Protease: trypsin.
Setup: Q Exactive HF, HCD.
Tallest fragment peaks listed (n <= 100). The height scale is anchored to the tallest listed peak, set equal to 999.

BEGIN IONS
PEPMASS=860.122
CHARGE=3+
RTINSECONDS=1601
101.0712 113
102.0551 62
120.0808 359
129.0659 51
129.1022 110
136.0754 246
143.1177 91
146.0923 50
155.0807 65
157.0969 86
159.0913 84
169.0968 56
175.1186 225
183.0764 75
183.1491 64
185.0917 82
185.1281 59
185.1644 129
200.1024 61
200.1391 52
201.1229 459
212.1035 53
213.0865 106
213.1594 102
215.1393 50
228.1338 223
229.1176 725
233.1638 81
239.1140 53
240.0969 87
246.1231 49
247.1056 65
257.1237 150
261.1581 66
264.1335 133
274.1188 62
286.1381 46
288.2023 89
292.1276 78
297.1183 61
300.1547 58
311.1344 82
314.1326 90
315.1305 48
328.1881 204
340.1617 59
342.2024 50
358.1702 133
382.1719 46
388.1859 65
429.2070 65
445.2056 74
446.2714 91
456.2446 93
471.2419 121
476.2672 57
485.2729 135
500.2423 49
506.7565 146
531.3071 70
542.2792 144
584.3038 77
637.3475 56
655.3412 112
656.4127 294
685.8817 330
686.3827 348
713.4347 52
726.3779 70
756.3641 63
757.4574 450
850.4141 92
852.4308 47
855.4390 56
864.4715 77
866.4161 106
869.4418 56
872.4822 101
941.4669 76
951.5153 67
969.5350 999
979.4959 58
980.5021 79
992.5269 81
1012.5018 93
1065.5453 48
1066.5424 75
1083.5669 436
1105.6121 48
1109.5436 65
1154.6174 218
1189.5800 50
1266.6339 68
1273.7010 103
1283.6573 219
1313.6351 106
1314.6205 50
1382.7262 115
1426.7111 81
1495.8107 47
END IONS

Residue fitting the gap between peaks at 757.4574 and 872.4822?
The difference is 115.0248, which corresponds to aspartate (D), residue mass 115.0269.

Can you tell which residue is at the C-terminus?
Arginine, written R.

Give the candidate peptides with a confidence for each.
DLVQQAASGAAALVEANPDTPLGTLR (confidence 0.99)

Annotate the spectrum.
y1: 175.1186
y2: 288.2023
y4: 446.2714
y6: 656.4127
y7: 757.4574
y8: 872.4822
y9: 969.5350
y9^2: 485.2729
y11: 1154.6174
y12: 1283.6573
y13: 1382.7262
y14: 1495.8107
b2: 229.1176
b3: 328.1881
b4: 456.2446
b5: 584.3038
b6: 655.3412
b7: 726.3779
b10: 941.4669
b11: 1012.5018
y9-H2O^2: 476.2672
y10-NH3: 1066.5424
y12-NH3: 1266.6339
a2: 201.1229
int GA: 129.0659
int PD-CO: 185.0917
int AL: 185.1281
int LV-CO: 185.1644
int QA: 200.1024
int VQ-CO: 200.1391
int NP: 212.1035
int PD: 213.0865
int LV: 213.1594
int TL: 215.1393
int VQ: 228.1338
int QQ: 257.1237
int EAN-H2O: 297.1183
int VEA: 300.1547
int PDT: 314.1326
int EAN: 315.1305
int LVE: 342.2024
int QAAS: 358.1702
Q immonium: 101.0712
E immonium: 102.0551
Apparently also in the isolation window: FLSPPALQGYVAWLR, charge 2, m/z 859.48; its peaks: b2 261.1581, y7 864.4715, y8 992.5269, y9 1105.6121, y11 1273.7010